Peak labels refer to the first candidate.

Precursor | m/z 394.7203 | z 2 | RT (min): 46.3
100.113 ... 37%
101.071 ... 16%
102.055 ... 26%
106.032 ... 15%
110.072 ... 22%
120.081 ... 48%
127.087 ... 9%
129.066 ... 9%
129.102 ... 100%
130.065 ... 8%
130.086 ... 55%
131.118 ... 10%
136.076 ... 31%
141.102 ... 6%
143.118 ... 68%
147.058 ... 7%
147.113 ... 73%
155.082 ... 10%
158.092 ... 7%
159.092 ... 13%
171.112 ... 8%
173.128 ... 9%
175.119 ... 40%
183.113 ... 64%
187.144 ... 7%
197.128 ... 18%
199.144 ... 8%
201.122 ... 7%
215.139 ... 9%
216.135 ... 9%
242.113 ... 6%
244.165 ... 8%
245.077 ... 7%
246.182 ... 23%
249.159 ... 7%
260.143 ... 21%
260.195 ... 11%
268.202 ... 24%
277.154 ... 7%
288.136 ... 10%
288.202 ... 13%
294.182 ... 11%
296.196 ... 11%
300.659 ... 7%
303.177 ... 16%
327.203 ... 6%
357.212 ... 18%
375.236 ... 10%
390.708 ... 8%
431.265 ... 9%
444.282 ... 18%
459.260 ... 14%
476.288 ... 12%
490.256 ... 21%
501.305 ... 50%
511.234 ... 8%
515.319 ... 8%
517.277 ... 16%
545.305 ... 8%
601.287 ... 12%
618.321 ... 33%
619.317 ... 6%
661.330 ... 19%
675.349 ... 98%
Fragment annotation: 129.102 = y1-H2O; 130.086 = y1-NH3; 147.113 = y1; 242.113 = internal-GPS; 260.143 = a2; 260.195 = y2; 288.136 = b2; 444.282 = y4; 501.305 = y5; 511.234 = b5-H2O; 675.349 = y6
Sequence: IC[Propionamide]GPSLK (highly likely, 90%)
Theoretical neutral mass: 787.4262 Da; Cleavages seen: 5 of 6; From protein: Flavin-containing monooxygenase 5 (Fmo5, P97872); Position in protein: 247-253; Protein's organism: Mus musculus; Precursor neutral mass: 787.426 Da; Stretches of unproven order: P4-S5

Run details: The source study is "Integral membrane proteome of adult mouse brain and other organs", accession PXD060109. This one is from Mus musculus. Experimental condition: genotype: wild type; material: bladder; extract: integral membrane fraction (carbonate-extracted); time: adult. Enzyme: trypsin.